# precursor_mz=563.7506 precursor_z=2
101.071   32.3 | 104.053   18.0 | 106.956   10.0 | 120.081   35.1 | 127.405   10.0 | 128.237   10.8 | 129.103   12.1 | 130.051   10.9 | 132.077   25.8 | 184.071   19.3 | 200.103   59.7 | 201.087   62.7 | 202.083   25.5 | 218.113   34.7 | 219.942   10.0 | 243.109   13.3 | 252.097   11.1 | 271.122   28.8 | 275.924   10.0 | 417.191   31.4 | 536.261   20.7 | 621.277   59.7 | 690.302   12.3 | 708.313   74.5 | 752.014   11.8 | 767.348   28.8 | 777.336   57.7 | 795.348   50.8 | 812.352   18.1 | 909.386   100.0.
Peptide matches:
#1 MREFGSSNQA (99%)
Elemental formula: C45H71N15O17S | Precursor mass error: -0.6 ppm | Share of listed intensity explained: 82% | Cleavages seen: 5 of 9 | Taxon: Bacillus subtilis | Precursor neutral mass: 1125.487 Da | Residues the ladder does not order: M1-E3, F4-G5, Q9-A10
Assigned peaks:
| m/z | ion |
|---|---|
| 909.386 | b8 |
| 708.313 | b6 |
| 201.087 | y2-NH3 |
| 200.103 | y2-H2O |
| 621.277 | b5 |
| 777.336 | b7-H2O |
| 795.348 | b7 |
| 120.081 | imm(F) |
| 218.113 | y2 |
| 101.071 | imm(Q) |
| 417.191 | b3 |
| 271.122 | b2-NH3 |
| 767.348 | a7 |
| 202.083 | int SN |
| 184.071 | int SN-H2O |
| 104.053 | imm(M) |
| 243.109 | int NQ |
| 690.302 | b6-H2O |

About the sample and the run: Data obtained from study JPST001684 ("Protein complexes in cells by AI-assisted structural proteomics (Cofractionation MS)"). Sample origin: Bacillus subtilis subsp. subtilis str. 168. Sample details: strain: 168. Cleavage enzyme: trypsin. Acquisition was done on Q Exactive.